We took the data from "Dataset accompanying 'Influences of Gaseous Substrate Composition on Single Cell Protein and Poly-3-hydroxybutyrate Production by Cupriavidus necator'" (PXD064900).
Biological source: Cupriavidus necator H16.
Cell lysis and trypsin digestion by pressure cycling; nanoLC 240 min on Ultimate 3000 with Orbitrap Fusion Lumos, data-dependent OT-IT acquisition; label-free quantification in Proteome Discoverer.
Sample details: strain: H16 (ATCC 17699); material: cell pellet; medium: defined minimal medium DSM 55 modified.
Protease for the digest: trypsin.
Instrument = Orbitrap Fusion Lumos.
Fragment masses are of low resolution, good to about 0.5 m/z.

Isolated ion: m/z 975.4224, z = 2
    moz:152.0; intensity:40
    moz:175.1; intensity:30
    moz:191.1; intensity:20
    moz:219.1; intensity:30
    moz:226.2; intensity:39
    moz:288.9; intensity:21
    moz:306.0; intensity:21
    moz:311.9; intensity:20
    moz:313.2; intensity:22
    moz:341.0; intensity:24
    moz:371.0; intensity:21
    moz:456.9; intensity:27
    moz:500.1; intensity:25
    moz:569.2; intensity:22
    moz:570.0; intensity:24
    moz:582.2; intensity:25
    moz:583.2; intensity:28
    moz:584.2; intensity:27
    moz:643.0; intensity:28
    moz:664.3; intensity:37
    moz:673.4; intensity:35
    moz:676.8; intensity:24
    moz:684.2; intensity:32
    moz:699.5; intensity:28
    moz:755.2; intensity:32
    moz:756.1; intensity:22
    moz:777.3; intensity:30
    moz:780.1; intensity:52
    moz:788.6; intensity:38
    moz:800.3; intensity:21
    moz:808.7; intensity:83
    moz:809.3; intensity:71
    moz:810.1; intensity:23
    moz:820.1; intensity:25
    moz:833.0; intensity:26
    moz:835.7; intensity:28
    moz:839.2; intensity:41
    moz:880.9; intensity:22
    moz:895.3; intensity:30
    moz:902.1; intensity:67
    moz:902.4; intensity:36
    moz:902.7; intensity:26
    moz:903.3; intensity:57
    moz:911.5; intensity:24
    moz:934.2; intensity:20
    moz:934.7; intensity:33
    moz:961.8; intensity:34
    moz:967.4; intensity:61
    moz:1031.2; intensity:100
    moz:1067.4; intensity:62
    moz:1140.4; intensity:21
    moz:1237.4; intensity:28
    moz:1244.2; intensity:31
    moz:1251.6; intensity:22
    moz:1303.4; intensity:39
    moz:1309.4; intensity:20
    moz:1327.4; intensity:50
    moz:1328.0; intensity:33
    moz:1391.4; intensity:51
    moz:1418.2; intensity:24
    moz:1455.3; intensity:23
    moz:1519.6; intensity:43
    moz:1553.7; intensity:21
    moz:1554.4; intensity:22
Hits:
1. FADPQNM(ox)VEM(ox)ATYGSTR (99%)
PTMs: oxidation on M7 and oxidation on M10
Formula: C81H124N22O30S2
Calculated monoisotopic mass: 1948.8295 Da
Mass error: +0.4 ppm
Bonds covered: 11 of 16
Protein: FdhF/YdeP family oxidoreductase (cbbB, Q0K1F2)
Location: 258-274
Organism: Cupriavidus necator
Observed mass: 1948.830 Da
Order not fixed by the main ion series: F1-A2, N6-M7, Y13-T16
Fragment annotation: {"175.1": "y1+", "583.2": "y5+", "684.2": "y6+", "755.2": "y7+", "902.1": "y8+", "1031.2": "y9+", "1391.4": "y12+", "1519.6": "y13+", "808.7": "y14++", "219.1": "b2+", "820.1": "b7+", "191.1": "a2+", "306.0": "a3+"}